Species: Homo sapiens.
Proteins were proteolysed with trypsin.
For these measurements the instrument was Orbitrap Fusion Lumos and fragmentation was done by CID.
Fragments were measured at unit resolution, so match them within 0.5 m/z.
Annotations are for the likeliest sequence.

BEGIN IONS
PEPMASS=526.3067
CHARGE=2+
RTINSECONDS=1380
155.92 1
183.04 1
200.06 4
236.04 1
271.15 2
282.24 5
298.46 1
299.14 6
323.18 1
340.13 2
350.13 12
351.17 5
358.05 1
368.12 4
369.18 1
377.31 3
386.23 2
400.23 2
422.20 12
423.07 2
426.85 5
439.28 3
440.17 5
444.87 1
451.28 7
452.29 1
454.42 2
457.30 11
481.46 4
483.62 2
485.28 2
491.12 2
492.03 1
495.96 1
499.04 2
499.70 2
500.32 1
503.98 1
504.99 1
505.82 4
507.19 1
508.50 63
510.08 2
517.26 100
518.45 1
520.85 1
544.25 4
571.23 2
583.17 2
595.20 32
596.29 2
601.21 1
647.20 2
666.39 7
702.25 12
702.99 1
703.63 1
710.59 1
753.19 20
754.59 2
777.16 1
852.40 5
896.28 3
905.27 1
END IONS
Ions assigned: 451.28 is y1 | 508.50 is y2 | 595.20 is y3 | 666.39 is y4 | 377.31 is y5 2+ | 852.40 is y6 | 426.85 is y6 2+ | 200.06 is b2 | 299.14 is b3 | 457.30 is b5 | 544.25 is b6 | 282.24 is b3-NH3 | 368.12 is b4-H2O | 439.28 is b5-H2O | 440.17 is b5-NH3 | 583.17 is b7-H2O | 517.26 is precursor-H2O 2+ | 452.29 is y1 iso1 | 596.29 is y3 iso1
Top candidate: QAVSASGK(tmtpro)
Match confidence: 99%
Modified residues: a TMTpro tag on K8 | Mass error: -0.5 ppm | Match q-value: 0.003 | Observed mass: 1050.599 Da | Order not fixed by the main ion series: Q1-A2